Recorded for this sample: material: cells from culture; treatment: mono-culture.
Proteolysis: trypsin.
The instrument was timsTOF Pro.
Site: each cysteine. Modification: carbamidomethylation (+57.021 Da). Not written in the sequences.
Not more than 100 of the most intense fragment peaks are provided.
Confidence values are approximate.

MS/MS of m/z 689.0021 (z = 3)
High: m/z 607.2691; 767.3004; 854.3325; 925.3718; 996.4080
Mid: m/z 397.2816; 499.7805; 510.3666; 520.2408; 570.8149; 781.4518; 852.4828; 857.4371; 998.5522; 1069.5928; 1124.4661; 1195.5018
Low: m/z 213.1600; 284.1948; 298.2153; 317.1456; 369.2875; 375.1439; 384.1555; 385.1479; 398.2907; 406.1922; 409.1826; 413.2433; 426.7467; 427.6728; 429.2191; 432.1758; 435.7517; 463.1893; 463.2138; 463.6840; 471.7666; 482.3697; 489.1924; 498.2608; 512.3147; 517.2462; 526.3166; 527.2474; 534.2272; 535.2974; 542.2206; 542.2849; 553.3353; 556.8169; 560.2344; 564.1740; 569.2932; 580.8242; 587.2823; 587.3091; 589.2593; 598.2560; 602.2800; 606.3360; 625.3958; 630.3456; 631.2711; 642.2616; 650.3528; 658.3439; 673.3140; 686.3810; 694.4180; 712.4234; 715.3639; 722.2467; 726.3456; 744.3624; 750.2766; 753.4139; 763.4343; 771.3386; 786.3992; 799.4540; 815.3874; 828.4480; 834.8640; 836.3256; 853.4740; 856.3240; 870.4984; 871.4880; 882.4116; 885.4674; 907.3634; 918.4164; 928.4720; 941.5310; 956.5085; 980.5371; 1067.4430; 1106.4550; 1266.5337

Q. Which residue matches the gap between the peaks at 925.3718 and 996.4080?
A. Here the gap is 71.0362, a match for alanine (A) with its residue mass of 71.0371.

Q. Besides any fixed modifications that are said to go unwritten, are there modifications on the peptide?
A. No, there is none to report.

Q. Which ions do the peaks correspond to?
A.
* 854.3325 = y9
* 925.3718 = y10
* 607.2691 = y7
* 767.3004 = y8
* 996.4080 = y11
* 1124.4661 = y13
* 520.2408 = y6
* 397.2816 = b4
* 510.3666 = b5
* 1195.5018 = y14
* 998.5522 = b11
* 852.4828 = b9-H2O
* 1069.5928 = b12
* 781.4518 = b8-H2O
* 870.4984 = b9
* 836.3256 = y9-H2O
* 463.2138 = y5
* 799.4540 = b8
* 369.2875 = a4
* 427.6728 = y9(2+)
* 284.1948 = b3
* 1067.4430 = y12
* 907.3634 = y10-H2O
* 384.1555 = y8(2+)
* 589.2593 = y7-H2O
* 482.3697 = a5
* 750.2766 = y8-NH3
* 712.4234 = b7
* 406.1922 = y4
* 534.2272 = y12(2+)
* 834.8640 = y19(2+)
* 298.2153 = int. LAL
* 980.5371 = b11-H2O
* 625.3958 = b6
* 1106.4550 = y13-H2O
* 413.2433 = int. ALID
* 941.5310 = b10
* 317.1456 = int. SSAA
* 375.1439 = y8-H2O(2+)
* 463.1893 = y10(2+)
* 694.4180 = b7-H2O
* 213.1600 = b2
* 598.2560 = y14(2+)
* 918.4164 = y21-NH3(2+)
* 1266.5337 = y15

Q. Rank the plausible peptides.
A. VLALIDSSAAGAAASCSGGSDGK
Certainty: 99%

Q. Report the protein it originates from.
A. mannan endo-1,6-alpha-mannosidase (C5L36_0B08180, A0A2U9R2M8, Pichia kudriavzevii), residues 408 to 430 (other genes whose proteins hold it: 1).

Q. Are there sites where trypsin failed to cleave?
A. No, none.

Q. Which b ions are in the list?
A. b2, b3, b4, b5, b6, b7, b8, b9, b10, b11 and b12.

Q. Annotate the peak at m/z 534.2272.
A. At m/z 534.2272: y12(2+), corresponding to the last 12 residues (AAASCSGGSDGK), charge 2+.